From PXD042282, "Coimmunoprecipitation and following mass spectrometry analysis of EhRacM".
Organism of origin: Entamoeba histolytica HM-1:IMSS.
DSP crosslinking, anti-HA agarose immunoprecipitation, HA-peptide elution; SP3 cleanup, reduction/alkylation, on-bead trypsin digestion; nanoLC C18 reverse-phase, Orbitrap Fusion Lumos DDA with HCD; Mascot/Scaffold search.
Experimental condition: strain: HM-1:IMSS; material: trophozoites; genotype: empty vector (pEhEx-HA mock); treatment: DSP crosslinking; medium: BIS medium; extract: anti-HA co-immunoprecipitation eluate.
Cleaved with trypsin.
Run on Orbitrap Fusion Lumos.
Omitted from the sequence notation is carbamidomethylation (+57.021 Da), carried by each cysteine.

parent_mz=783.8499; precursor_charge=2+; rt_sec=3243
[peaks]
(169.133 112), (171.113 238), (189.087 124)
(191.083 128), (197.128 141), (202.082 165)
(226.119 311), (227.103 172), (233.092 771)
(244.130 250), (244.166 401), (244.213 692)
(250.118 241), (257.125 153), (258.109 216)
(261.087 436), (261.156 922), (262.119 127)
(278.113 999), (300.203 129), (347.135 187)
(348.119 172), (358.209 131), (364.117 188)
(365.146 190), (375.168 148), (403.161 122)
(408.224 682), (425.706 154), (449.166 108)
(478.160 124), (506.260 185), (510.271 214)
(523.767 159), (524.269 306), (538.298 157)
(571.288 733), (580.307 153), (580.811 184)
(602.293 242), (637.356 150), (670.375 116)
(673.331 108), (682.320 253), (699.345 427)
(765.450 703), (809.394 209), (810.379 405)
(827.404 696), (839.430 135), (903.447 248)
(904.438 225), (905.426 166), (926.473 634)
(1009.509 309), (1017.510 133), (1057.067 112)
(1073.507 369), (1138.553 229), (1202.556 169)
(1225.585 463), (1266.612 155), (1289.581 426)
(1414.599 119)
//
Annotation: 261.156 = y(2) +NK | 408.224 = y(3) +F | 571.288 = y(4) +Y | 699.345 = y(5) +Q | 827.404 = y(6) +Q | 926.473 = y(7) +V | 1073.507 = y(8) +M[+15.9949] | 1202.556 = y(9) +E | 1289.581 = y(10) +S | 278.113 = b(2) +YN | 365.146 = b(3) +S | 244.130 = y(2)-NH3 | 682.320 = y(5)-NH3 | 810.379 = y(6)-NH3 | 1009.509 = y(8)-CH4SO | 1138.553 = y(9)-CH4SO | 1225.585 = y(10)-CH4SO | 261.087 = b(2)-NH3 | 347.135 = b(3)-H2O | 348.119 = b(3)-NH3 | 250.118 = a(2) | 202.082 = int NS | 257.125 = int QQ | 262.119 = int FN | 364.117 = int SEM[+15.9949] | 375.168 = int M[+15.9949]VQ | 478.160 = int NSEM[+15.9949]
Candidate: YNSEM[+15.9949]VQQYFNK (high, 99%)
Monoisotopic mass: 1565.6820 Da | Error: +2.0 ppm | Intensity explained: 55% | Source protein: Coatomer subunit beta' (EHI_004590, A0A8U0WQ02) | Observed mass: 1565.685 Da | Order taken from the database: Y1-N2, N11-K12